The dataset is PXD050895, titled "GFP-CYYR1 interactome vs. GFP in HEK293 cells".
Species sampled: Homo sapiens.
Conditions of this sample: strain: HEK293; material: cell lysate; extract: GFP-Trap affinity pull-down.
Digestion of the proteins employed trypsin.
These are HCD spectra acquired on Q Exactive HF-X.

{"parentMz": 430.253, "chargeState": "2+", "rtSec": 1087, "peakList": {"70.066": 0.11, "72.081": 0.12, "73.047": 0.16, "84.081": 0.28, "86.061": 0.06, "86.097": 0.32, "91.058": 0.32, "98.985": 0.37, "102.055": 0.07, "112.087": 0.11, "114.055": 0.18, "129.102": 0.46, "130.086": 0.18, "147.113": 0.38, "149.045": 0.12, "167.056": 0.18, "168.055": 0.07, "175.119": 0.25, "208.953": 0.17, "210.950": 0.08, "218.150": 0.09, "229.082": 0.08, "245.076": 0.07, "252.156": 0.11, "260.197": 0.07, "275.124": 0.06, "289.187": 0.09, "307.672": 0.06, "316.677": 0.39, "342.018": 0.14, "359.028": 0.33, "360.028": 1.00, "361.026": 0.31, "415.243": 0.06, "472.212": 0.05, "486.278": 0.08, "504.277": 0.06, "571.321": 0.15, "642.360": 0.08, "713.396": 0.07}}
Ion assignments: y_1-18 129.10, y_1 147.11, immonium L/I 86.10, immonium K-17 84.08, y_1-17 130.09, b_5 571.32, immonium V 72.08, immonium R-17 112.09, y_3 289.19, y_2 218.15, b_6 642.36, b_7 713.40
Proposed peptides:
1. SRVIDAAK	90%
Chemical formula: C36H66N12O12; Theoretical neutral mass: 858.4923 Da; Share of listed intensity explained: 32%; Cleavages seen: 3 of 7; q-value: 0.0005; Source protein: STING ER exit protein (STEEP1, Q9H5V9); Position in protein: 56-63; Taxon: Homo sapiens